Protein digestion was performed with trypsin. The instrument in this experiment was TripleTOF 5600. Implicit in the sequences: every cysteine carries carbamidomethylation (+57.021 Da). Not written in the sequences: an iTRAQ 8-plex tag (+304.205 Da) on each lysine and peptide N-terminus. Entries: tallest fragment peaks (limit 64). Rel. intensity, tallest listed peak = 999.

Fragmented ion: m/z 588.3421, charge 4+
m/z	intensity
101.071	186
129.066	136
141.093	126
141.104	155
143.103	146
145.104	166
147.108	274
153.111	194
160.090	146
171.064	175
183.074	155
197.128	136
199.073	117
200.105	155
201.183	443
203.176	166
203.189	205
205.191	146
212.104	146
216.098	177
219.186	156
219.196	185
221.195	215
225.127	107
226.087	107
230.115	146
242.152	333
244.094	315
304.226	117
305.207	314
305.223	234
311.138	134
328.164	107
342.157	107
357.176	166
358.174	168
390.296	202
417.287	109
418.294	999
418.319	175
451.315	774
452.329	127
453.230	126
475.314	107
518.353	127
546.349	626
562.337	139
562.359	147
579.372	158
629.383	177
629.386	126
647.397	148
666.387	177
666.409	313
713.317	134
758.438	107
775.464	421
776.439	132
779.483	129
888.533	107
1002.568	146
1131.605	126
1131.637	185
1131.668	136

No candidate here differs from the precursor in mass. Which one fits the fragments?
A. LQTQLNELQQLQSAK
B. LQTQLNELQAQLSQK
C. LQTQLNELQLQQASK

Choose B, LQTQLNELQAQLSQK.

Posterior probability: 99%
Identified fragments: immonium Q (101.071) | int(LNE) (357.176) | a1 (390.296) | b1 (418.294) | y1 (451.315) | a2 (518.353) | b2 (546.349) | y2-NH3 (562.359) | y2 (579.372) | b3-H2O (629.386) | b3 (647.397) | y9-NH3²⁺ (666.387) | y3 (666.409) | b4-NH3 (758.438) | b4 (775.464) | y4 (779.483) | b5 (888.533) | b6 (1002.568) | b7 (1131.637)